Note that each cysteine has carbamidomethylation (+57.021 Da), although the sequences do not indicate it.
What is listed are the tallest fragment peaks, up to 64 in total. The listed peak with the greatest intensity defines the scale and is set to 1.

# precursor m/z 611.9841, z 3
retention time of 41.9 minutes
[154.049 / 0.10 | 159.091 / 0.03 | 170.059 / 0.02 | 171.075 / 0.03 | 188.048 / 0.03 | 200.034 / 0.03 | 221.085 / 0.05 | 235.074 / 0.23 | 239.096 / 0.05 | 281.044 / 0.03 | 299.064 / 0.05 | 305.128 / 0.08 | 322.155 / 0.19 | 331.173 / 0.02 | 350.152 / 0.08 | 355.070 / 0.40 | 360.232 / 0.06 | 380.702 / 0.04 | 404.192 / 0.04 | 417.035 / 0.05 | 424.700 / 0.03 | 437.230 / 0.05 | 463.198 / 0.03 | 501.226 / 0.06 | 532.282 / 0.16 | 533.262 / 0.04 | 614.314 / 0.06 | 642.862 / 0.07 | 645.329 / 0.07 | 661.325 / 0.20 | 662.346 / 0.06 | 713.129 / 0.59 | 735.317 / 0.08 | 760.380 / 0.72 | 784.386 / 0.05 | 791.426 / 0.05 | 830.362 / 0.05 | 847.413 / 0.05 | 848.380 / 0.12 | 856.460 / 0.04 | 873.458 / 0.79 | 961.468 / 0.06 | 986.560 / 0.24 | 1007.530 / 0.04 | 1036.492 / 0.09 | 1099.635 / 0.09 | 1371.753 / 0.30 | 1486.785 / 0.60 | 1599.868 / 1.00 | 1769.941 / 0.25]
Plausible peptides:
* SM[Oxidation]LDSGQLLIVEGDGRK (99%)
Mods: oxidation on M2 | Monoisotopic mass: 1832.9302 Da | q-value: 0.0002 | Protein match: Protein-L-isoaspartate(D-aspartate) O-methyltransferase (Pcmt, Q27869) | Location: 134-150 | Neutral mass: 1832.930 Da | Residues the ladder does not order: S1-M2, G6-Q7, G13-D14, G15-K17
Annotated peaks: 360.23 (y3), 532.28 (y5), 661.33 (y6), 380.70 (y7(2+)), 986.56 (y9), 1099.64 (y10), 642.86 (y12(2+)), 1371.75 (y13), 1486.79 (y14), 1599.87 (y15), 235.07 (b2), 848.38 (b8), 961.47 (b9), 322.16 (y6-18(2+)), 856.46 (y8-17), 791.43 (y15-18(2+)), 171.08 (b2-64), 784.39 (b8-64), 830.36 (b8-18)

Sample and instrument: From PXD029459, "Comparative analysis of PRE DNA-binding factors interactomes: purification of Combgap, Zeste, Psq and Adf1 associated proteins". Material from Drosophila melanogaster was analysed. Recorded for this sample: strain: S2 cells; material: nuclear extract; extract: immunoprecipitation eluate. Proteins were subjected to digestion with trypsin. Acquisition was done on Orbitrap Fusion Lumos.